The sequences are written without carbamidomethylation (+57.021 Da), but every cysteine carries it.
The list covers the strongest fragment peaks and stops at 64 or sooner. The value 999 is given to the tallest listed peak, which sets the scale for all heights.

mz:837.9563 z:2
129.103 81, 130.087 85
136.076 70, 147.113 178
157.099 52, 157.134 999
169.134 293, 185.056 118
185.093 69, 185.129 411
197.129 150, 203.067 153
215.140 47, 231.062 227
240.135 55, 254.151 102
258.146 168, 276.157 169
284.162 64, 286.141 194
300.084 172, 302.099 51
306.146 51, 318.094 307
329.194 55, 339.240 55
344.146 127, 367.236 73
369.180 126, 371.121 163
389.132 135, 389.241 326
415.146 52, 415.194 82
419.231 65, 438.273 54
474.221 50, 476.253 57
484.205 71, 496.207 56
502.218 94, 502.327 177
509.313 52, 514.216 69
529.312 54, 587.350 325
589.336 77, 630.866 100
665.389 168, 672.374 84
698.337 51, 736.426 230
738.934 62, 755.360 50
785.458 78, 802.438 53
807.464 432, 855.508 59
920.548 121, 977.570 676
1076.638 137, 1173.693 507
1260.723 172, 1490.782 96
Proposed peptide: ALN(+0.98)DSPVGLAAYILEK
Confidence: 0.99
Competing matches: none found
Formula: C76H123N17O25
Theoretical neutral mass: 1673.8876 Da
Precursor mass error: +6.2 ppm
Share of listed intensity explained: 84%
Bond coverage: 14 of 15
Source protein: Epoxide hydrolase 1 (EPHX1, P07099)
Position in protein: 313-328
Order not fixed by the main ion series: N3-D4
Marked peaks:
129.103 81 y1-H2O, 130.087 85 y1-NH3
136.076 70 imm. Y, 147.113 178 y1
157.099 52 VG internal, 157.134 999 a2
169.134 293 PV-CO internal, 185.056 118 DS-H2O internal
185.093 69 SP internal, 185.129 411 b2
197.129 150 PV internal, 203.067 153 DS internal
215.140 47 ?, 231.062 227 N(+0.98)D internal
240.135 55 ?, 254.151 102 PVG internal
258.146 168 y2-H2O, 276.157 169 y2
284.162 64 SPV internal, 286.141 194 ?
300.084 172 N(+0.98)DS-H2O internal, 302.099 51 ?
306.146 51 AAY internal, 318.094 307 N(+0.98)DS internal
329.194 55 ?, 339.240 55 ?
344.146 127 LN(+0.98)D internal, 367.236 73 PVGL internal
369.180 126 ?, 371.121 163 ?
389.132 135 ?, 389.241 326 y3
415.146 52 N(+0.98)DSP internal, 415.194 82 ?
419.231 65 LAAY internal, 438.273 54 PVGLA internal
474.221 50 a5, 476.253 57 ?
484.205 71 b5-H2O, 496.207 56 ?
502.218 94 b5, 502.327 177 y4
509.313 52 PVGLAA internal, 514.216 69 ?
529.312 54 ?, 587.350 325 y11++
589.336 77 ?, 630.866 100 y12++
665.389 168 y5, 672.374 84 ?
698.337 51 b7, 736.426 230 y6
738.934 62 ?, 755.360 50 b8
785.458 78 ?, 802.438 53 y15++
807.464 432 y7, 855.508 59 ?
920.548 121 y8, 977.570 676 y9
1076.638 137 y10, 1173.693 507 y11
1260.723 172 y12, 1490.782 96 y14

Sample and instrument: The material is from Homo sapiens. Sample conditions: method: Q Exactive, LC-MS/MS. The method of fragmentation was HCD.